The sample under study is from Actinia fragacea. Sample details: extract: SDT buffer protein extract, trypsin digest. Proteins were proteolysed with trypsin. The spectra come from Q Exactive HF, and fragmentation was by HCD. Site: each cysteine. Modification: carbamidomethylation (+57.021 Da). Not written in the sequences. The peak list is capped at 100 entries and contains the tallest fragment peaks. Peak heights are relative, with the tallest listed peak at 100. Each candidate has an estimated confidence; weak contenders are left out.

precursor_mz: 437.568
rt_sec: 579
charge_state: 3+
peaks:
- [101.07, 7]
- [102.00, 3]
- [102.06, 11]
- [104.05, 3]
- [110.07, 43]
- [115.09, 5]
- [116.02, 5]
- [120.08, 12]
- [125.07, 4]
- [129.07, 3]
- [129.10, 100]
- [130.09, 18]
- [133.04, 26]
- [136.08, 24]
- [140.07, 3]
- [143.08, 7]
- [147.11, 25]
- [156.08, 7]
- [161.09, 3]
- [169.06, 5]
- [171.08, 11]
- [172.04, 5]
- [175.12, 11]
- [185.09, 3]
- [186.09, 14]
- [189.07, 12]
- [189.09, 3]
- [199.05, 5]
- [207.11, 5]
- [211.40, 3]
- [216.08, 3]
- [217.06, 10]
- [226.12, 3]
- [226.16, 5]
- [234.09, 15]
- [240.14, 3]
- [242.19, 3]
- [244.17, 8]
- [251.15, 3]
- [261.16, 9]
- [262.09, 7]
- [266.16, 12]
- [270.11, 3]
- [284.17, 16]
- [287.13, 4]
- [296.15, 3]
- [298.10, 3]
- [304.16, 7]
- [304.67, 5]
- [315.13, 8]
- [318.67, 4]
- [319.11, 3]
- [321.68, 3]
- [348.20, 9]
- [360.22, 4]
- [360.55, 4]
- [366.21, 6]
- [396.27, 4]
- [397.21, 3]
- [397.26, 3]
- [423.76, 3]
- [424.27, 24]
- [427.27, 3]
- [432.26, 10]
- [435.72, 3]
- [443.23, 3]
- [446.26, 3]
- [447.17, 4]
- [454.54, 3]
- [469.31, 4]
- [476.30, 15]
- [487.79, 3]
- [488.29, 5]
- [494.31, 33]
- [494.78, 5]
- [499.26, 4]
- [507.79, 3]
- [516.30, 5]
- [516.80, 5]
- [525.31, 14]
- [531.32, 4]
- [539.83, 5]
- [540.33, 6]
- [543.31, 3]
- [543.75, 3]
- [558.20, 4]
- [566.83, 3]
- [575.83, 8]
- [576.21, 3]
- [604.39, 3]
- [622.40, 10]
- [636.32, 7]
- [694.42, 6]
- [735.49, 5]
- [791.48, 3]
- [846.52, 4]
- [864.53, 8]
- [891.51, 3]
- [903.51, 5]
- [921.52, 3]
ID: CTGQELKPLHK, probability 0.99
Molecular formula: C56H95N17O17S
Neutral mass: 1309.682 Da
Residues whose order the peaks leave open: none
Ions assigned:
147.11,y1
284.17,y2
397.26,y3
494.31,y4
622.40,y5
735.49,y6
864.53,y7
525.31,y9(2+)
575.83,y10(2+)
262.09,b2
319.11,b3
447.17,b4
576.21,b5
129.10,y1-H2O
130.09,y1-NH3
266.16,y2-H2O
476.30,y4-H2O
846.52,y7-H2O
423.76,y7-H2O(2+)
487.79,y8-H2O(2+)
488.29,y8-NH3(2+)
516.30,y9-H2O(2+)
566.83,y10-H2O(2+)
558.20,b5-H2O
133.04,a1
234.09,a2
287.13,internal-TGQ
315.13,internal-GQE
348.20,internal-PLH
101.07,imm Q
102.06,imm E
110.07,imm H
516.80,y9-H2O(2+)+i